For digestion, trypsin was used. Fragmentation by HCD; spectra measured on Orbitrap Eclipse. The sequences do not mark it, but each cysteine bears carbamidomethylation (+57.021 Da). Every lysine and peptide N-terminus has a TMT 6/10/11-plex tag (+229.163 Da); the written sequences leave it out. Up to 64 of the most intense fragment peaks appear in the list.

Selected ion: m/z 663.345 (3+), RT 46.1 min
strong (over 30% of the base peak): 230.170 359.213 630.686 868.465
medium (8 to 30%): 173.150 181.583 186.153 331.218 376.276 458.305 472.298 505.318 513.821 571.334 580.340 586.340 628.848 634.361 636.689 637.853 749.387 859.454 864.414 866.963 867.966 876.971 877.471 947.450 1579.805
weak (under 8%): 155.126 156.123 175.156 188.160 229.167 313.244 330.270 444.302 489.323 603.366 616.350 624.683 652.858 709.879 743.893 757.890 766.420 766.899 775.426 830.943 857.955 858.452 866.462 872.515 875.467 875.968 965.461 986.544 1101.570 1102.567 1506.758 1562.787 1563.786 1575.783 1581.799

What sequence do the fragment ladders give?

The precursor m/z of 663.345 at charge 3+ translates to a neutral mass of 1987.013 Da.

y series, C-terminal end first, starting from the mass of water plus a proton (19.018):
y1 376.276: +357.258 = K(+229.16)
y2 505.318: +129.042 = E
y3 634.361: +129.043 = E
y4 749.387: +115.026 = D
y5 864.414: +115.027 = D
Subtract the last y ion from the whole peptide (MH+): 1123.61 = a gap that this step does not resolve

b series | from N-terminus | start H+ (1.007):
b1 359.213: +358.206 = E with the terminal +229.16
b2 472.298: +113.085 = L/I
b3 586.340: +114.042 = N

Across the two ladders, b 586.340 to the complement of y 864.414: 538.27 = a gap that this step does not resolve

So far the sequence reads ELN(538.27 Da)DDEEK, with masses in place of the unread parts. I and L are not distinguished.

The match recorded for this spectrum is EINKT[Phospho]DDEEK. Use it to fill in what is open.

K[TMT6plex]T[Phospho] accounts for the 538.27 gap (calc. 538.272).
The whole peptide comes to 1987.012 Da, against 1987.013 measured.

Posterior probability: 99%
Peaks accounted for: 376.276 = y1; 505.318 = y2; 634.361 = y3; 749.387 = y4; 864.414 = y5; 359.213 = b1; 472.298 = b2; 586.340 = b3; 616.350 = y3-H2O; 947.450 = y6-H3PO4; 652.858 = y7-H3PO4^2; 709.879 = y8-H3PO4^2; 766.420 = y9-H3PO4^2; 513.821 = b5-H3PO4^2; 571.334 = b6-H3PO4^2; 628.848 = b7-H3PO4^2; 757.890 = b9-H3PO4^2; 331.218 = a1; 444.302 = a2; 630.686 = precursor-H3PO4^3; 230.170 = tag ion